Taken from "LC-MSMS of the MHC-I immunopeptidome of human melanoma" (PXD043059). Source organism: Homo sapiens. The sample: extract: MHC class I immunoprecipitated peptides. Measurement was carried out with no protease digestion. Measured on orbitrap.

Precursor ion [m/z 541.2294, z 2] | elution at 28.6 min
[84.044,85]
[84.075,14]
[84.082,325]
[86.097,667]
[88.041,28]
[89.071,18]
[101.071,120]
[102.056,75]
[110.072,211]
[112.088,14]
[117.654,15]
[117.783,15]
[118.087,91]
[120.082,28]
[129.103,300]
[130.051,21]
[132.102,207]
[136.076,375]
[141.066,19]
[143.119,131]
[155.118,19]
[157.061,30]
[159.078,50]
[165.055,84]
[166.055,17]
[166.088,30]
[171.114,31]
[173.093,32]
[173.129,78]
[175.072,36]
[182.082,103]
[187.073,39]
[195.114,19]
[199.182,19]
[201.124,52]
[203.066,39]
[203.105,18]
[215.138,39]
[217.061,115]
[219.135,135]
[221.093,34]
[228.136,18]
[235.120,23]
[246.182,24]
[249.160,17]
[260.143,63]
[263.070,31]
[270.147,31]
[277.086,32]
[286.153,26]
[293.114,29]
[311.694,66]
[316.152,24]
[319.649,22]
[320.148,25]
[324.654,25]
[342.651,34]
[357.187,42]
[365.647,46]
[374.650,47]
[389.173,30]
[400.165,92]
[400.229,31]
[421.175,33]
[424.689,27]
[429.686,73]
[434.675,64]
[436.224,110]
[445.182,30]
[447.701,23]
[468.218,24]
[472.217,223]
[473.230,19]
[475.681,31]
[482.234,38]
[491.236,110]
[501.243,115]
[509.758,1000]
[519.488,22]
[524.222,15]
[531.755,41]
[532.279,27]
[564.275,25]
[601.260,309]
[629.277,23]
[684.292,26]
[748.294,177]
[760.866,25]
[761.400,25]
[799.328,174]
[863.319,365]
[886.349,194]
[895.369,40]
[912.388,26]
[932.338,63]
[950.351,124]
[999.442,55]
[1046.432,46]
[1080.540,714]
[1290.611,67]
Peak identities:
132.102: y1
219.135: y2
286.153: b2
357.187: b3
472.217: b4
601.260: b5
748.294: b6
374.650: b6(2+)
863.319: b7
950.351: b8
475.681: b8(2+)
201.124: y2-18
316.152: y3-18
684.292: b6-64
365.647: b6-18(2+)
799.328: b7-64
932.338: b8-18
84.044: E-18 immonium
86.097: L/I immonium
88.041: D immonium
102.056: E immonium
112.088: R-17 immonium
Proposed sequence: READEM(+15.99)DSI, probability 0.99
PTMs: oxidation on M6 | Formula: C41H68N12O20S | Calculated monoisotopic mass: 1080.4394 Da | Precursor mass error: +4.5 ppm | Cleavages seen: 7 of 8 | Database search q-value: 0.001 | Protein match: Inhibitor of Bruton tyrosine kinase (IBTK, Q9P2D0) | Location: 555-563 | Organism: Homo sapiens | Precursor neutral mass: 1080.444 Da | Stretches of unproven order: R1-E2